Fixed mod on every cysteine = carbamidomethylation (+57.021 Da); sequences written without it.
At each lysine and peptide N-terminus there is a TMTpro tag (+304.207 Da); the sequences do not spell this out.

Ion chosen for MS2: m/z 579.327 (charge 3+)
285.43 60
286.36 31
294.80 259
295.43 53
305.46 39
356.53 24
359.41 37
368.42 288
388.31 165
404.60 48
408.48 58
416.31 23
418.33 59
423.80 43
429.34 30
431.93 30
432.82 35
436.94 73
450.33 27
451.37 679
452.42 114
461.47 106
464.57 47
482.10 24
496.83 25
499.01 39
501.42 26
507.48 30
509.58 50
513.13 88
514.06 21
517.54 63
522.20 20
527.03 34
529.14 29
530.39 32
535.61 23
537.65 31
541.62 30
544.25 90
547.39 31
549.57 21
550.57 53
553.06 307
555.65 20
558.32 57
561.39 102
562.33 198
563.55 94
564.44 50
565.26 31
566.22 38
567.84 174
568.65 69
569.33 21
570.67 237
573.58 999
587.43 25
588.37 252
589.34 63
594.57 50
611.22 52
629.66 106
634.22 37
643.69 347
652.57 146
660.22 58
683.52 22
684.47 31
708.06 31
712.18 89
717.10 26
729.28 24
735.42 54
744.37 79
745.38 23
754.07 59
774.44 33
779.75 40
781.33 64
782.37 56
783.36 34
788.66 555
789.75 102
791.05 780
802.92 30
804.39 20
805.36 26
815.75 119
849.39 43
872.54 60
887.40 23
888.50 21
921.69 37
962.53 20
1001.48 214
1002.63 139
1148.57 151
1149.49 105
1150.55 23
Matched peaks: 294.80: y2^2 | 368.42: y3^2 | 418.33: b1 | 451.37: y1 | 452.42: y1 iso1 | 461.47: y5^2 | 573.58: prec-18^3 | 588.37: y2 | 589.34: y2 iso1 | 643.69: b8^2 | 735.42: y3 | 744.37: b3 | 745.38: b3 iso1 | 872.54: b5 | 1001.48: b6 | 1002.63: b6 iso1 | 1148.57: b7 | 1149.49: b7 iso1
Suggested sequence: LYYAGEFHK
Confidence in the match: near certain
Other candidates: -
PTMs: only the fixed ones
Chemical formula: C71[13C]14H124N14[15N]4O20
Theoretical neutral mass: 1734.9590 Da
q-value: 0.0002
Protein: 1-phosphatidylinositol 3-phosphate 5-kinase (PIKFYVE, Q9Y2I7)
Residues: 1824-1832
Measured neutral mass: 1734.959 Da

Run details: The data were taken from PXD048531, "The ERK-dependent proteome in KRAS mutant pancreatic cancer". Sample organism: Homo sapiens. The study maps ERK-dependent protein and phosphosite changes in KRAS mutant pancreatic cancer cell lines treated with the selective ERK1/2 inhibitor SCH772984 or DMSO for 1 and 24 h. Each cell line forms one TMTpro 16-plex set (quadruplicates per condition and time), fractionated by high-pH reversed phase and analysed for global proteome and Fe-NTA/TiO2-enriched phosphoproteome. The protease used was trypsin. Spectra from Orbitrap Fusion Lumos, fragmentation method CID. Fragment m/z values are accurate only to about 0.5.